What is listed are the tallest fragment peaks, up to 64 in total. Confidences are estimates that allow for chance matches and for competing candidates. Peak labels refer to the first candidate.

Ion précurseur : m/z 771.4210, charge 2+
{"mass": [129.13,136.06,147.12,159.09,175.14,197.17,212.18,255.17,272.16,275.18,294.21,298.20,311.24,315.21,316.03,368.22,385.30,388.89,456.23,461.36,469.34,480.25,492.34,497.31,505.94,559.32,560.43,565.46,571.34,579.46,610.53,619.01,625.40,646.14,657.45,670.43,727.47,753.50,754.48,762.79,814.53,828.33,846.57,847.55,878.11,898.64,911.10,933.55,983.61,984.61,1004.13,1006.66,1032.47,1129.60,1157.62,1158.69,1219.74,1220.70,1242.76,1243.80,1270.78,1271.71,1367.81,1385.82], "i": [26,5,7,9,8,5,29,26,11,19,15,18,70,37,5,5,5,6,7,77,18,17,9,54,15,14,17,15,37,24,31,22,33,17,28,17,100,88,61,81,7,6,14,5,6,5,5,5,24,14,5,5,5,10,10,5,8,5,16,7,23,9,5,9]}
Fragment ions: {"175.14": "y1 +R", "272.16": "y2 +P", "846.57": "y8", "983.61": "y9 +H", "492.34": "y9++", "619.01": "y11++ +PR", "559.32": "b5", "753.50": "b7 +HG", "505.94": "b10++ +SLG", "1157.62": "b11 +F", "579.46": "b11++", "1270.78": "b12 +L", "1367.81": "b13 +P", "255.17": "y2-NH3", "368.22": "y3-NH3", "571.34": "y5-H2O", "1219.74": "y11-NH3", "1129.60": "a11", "1242.76": "a12", "762.79": "prec-H2O++", "847.55": "y8 iso1", "984.61": "y9 iso1", "1158.69": "b11 iso1", "1220.70": "y11-NH3 iso1", "1271.71": "b12 iso1"}
Rank 1: FSAPRHGSLGFLPR - high, 99%
Modified residues: none; Formula: C71H108N22O17; Calculated monoisotopic mass: 1540.8263 Da; Precursor error: +0.8 ppm; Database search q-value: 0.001; Taxon: Homo sapiens

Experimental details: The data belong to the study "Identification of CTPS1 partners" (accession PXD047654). Sample: Homo sapiens. The digestion used trypsin. Run on Orbitrap Fusion, fragmented with HCD. Fragment masses are of low resolution, good to about 0.5 m/z.